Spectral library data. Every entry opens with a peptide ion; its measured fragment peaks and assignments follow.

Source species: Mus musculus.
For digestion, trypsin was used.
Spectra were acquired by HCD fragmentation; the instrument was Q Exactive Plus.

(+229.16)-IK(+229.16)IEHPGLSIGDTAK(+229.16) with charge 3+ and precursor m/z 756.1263
110.071 24 Imm-H
155.081 37 PG internal
230.169 87 intact tag
240.170 9
248.180 11
268.164 17 PGL internal
337.186 30
343.253 15 b1
350.758 10 b2++
355.196 15 PGLS internal
376.274 49 y1
421.137 23
447.311 26 y2
457.824 17
471.822 72 b4++
526.354 52
540.351 100 b5++
548.359 69 y3
588.877 12 b6++
594.343 30 y10++
617.387 42 b7++
659.932 32
663.385 20 y4
673.928 25 b8++
700.509 22 b2
708.439 35 b9-H2O++
717.446 12 b9++
720.406 86 y5
764.981 9 b10-H2O++
813.592 11 b3
833.489 26 y6
860.010 11 b12++
914.639 10 a4
920.522 38 y7
942.635 40 b4
1051.699 23 a5
1055.125 14
1079.694 46 b5
1090.624 14 y9
1187.680 29 y10
Conf.: 0.99

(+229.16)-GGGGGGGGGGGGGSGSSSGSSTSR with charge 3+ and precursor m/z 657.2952
107.967 100
115.050 17 GG internal
145.060 17 GS internal
158.964 18
164.920 37
172.071 14 GGG internal
175.118 17 y1
184.071 13
214.081 15
230.169 13 intact tag
241.092 12
249.897 23
258.141 17
286.652 60
315.163 74
343.674 66
372.184 73
400.694 48
420.200 12
429.205 27
450.229 15 y4
457.716 14
458.253 14 b4
462.802 26
515.275 19 b5
537.260 15 y5
572.298 22 b6
594.281 43 y6
629.318 34 b7
681.314 36 y7
686.340 31 b8
743.360 28 b9
768.345 43 y8
800.380 27 b10
855.378 17 y9
857.399 20 b11
912.398 45 y10
914.424 17 b12
999.426 17 y11
1056.445 11 y12
Conf.: 0.99

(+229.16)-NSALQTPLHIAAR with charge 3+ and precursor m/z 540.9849
101.071 20 Imm-Q
108.045 9
110.072 55 Imm-H
136.076 5
175.119 30 y1
183.149 12
201.102 25
223.155 15 LH-CO internal
229.129 6 y2-NH3
230.170 32 intact tag
237.647 5
248.180 28
251.150 20 LH internal
284.171 37 y5++
308.186 10
317.193 24 y3
329.736 5
344.214 10 b1
345.706 5
348.202 12 PLH internal
376.276 5
389.239 12 y7++
412.792 6
430.277 38 y4
431.245 35 b2
474.287 13 a3
484.272 5 b3-H2O
502.282 100 b3
506.106 11
508.851 37
567.336 44 y5
587.372 7 a4
615.366 72 b4
632.396 7
658.463 6
680.420 16 y6
743.424 37 b5
777.472 61 y7
844.473 12 b6
878.519 9 y8
Conf.: 0.99

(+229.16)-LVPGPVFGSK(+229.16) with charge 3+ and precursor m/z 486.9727
103.054 3
110.071 12
120.081 82 Imm-F
136.075 30
145.049 3
155.081 3 PG internal
159.091 5
169.133 17
173.149 3
175.118 5
176.159 4
177.102 3 FG-CO internal
205.096 5 FG internal
230.169 52 intact tag
248.180 21
315.258 9 a1
317.201 13
323.206 5
343.253 31 b1
355.661 7
376.274 29 y1
414.326 5 a2
442.321 52 b2
447.311 9
463.306 22 y2
502.316 4 y3-H2O
520.327 47 y3
527.336 4
528.824 4
529.324 4
544.328 7
568.402 4 a4
591.241 12
596.394 100 b4
632.380 3
667.394 29 y4
710.313 7
738.307 8
764.519 6 a6
792.515 7 b6
Conf.: 0.99

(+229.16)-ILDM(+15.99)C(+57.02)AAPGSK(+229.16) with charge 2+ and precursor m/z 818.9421
110.071 6
175.119 10
176.159 5
230.169 94 intact tag
246.155 4
248.180 12
315.258 24 a1
343.253 42 b1
344.167 15
376.274 13 y1
456.337 14 b2
463.306 7 y2
520.327 3 y3
543.368 6 a3
570.362 5
571.363 46 b3
617.380 83 y4
654.402 4 b4-CH4SO
688.418 16 y5
708.421 4
714.914 12
728.431 10
733.439 8
744.415 10
759.453 10 y6
765.437 6
765.944 9
786.442 5
786.941 100 prec-CH4SO++
814.429 12 b5-CH4SO
857.471 4
885.463 16 b6-CH4SO
919.483 5 y7
956.505 17 b7-CH4SO
1002.520 12 y8-CH4SO
1020.498 4 b7
1117.546 5 b8
1230.633 6 y10-CH4SO
1231.619 4
1415.759 6
Conf.: 0.99

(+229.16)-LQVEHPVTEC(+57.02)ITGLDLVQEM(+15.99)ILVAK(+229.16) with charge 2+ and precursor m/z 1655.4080
230.169 62 intact tag
315.259 11 a1
343.253 29 b1
376.274 54 y1
443.317 7 a2
447.311 70 y2
471.311 56 b2
542.385 16 a3
546.380 36 y3
570.380 36 b3
600.389 6
659.463 29 y4
671.426 16 a4
690.126 5
699.421 100 b4
712.364 7
772.547 8 y5
808.485 33 a5
836.479 83 b5
855.584 11 y6-CH4SO
961.495 12 b15++
961.996 16 b15++ isotope
984.625 7 y7-CH4SO
1004.617 5
1018.537 7
1032.599 13 b7
1068.072 7
1112.683 9 y8-CH4SO
1196.620 6
1262.690 7 b9
1263.693 7 b9 isotope
1324.836 6 y10-CH4SO
1325.837 8 y10-CH4SO isotope
1536.805 5
1615.407 12
1623.420 6
1623.916 29
1624.412 86
1647.406 6
1922.984 13
Conf.: 0.99